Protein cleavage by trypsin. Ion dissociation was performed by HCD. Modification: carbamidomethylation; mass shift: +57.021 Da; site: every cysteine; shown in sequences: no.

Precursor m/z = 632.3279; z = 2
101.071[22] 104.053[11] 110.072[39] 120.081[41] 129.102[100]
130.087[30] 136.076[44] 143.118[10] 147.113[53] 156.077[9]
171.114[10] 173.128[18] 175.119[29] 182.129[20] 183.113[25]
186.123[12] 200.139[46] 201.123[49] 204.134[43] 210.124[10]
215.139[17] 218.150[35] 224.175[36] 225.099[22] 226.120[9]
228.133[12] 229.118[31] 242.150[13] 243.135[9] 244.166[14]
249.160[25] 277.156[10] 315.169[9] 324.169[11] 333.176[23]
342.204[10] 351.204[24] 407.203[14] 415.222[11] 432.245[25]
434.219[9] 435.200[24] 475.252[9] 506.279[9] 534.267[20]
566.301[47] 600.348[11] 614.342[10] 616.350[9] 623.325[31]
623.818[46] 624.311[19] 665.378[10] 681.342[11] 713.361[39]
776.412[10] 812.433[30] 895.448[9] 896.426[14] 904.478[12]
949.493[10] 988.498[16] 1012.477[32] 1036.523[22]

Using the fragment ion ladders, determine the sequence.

From precursor m/z 632.3279 and charge 2+, the neutral mass comes to 1262.641 Da.

In the y series, reading runs from the C-terminus and begins at water plus a proton (19.018):
y1 147.113: +128.095 = K
y2 204.134: +57.021 = G
y3 351.204: +147.070 = F
y5 566.301: +215.097 = perhaps N + T, or Q + S (order unknown)
y6 713.361: +147.060 = F
y7 812.433: +99.072 = V
y8 949.493: +137.060 = H
y9 1036.523: +87.030 = S
Interval from the last y ion to the full peptide (MH+): 227.13 = perhaps A + R, or L/I + N, or Q + V (order unknown)

b ions in order from the N-terminus, measured from a proton (1.007):
b2 228.133: +227.126 = perhaps A + R, or L/I + N, or Q + V (order unknown)
b3 315.169: +87.036 = S

So far the sequence reads <227.126>SHVF<215.097>FGK, with masses in place of the unread parts.

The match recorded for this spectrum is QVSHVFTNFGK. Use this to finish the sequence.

Gap 227.126 -> QV (227.127)
Gap 215.097 -> TN (215.091)
The peptide's calculated mass is 1262.641 Da.

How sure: firm
Fragment ions: y1+ +K = 147.113, y2+ +G = 204.134, y3+ +F = 351.204, y5+ +TN = 566.301, y6+ +F = 713.361, y7+ +V = 812.433, y8+ +H = 949.493, y8++ = 475.252, y9+ +S = 1036.523, b2+ +QV = 228.133, b3+ +S = 315.169, y1-H2O+ = 129.102, y1-NH3+ = 130.087, y2-H2O+ = 186.123, b2-H2O+ = 210.124, b4-H2O+ = 434.219, b4-NH3+ = 435.200, b5-NH3+ = 534.267, b6-NH3+ = 681.342, b8-H2O+ = 895.448, b8-NH3+ = 896.426, a1+ = 101.071, a2+ = 200.139, precursor-H2O++ = 623.325, precursor-NH3++ = 623.818, internal SH = 225.099, internal VSH = 324.169, imm(H) = 110.072, imm(F) = 120.081